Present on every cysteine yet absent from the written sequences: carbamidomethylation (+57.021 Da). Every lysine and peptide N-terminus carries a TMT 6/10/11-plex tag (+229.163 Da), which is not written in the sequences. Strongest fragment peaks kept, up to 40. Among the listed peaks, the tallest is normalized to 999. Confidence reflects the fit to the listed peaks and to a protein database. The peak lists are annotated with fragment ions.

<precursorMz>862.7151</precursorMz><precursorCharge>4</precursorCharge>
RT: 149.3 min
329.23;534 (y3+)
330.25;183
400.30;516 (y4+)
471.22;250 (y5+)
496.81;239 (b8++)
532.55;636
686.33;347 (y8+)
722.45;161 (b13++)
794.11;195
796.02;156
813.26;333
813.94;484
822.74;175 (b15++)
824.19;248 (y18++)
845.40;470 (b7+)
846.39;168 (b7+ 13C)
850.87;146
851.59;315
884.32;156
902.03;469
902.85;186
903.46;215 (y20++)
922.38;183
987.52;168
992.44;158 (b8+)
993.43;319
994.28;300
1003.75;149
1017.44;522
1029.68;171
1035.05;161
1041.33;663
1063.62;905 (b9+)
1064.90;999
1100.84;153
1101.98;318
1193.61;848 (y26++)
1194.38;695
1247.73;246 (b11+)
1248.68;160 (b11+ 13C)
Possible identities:
1. SEGAAAEFAPSPVTVASPEVAAPALVLGSAAAPGR 90%
Modifications: only the fixed ones
Formula: C150[13C]4H248N39[15N]O49
Monoisotopic mass: 3446.8248 Da
Precursor error: +1.9 ppm
Matched intensity: 41%
Bonds covered: 11 of 34
Organism: Paratrimastix pyriformis
Observed mass: 3446.831 Da
Residues the ladder does not order: S1-E7, P10-S11, P12-V13, T14-V15, A16-S17, P18-L27, G28-A30, P33-R35

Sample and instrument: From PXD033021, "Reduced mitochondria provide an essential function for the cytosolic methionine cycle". The sample was obtained from Paratrimastix pyriformis. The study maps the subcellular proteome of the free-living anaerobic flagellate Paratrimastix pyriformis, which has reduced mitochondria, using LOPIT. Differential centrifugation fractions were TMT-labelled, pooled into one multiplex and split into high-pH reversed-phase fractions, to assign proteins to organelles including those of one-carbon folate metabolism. The sample: material: cells; tmt channels: differential centrifugation subcellular fractions (LOPIT). The protein sample was treated with trypsin for digestion. Fragment spectra were generated by CID and measured on Orbitrap Fusion. Low-resolution MS/MS; allow 0.5 m/z on fragment masses.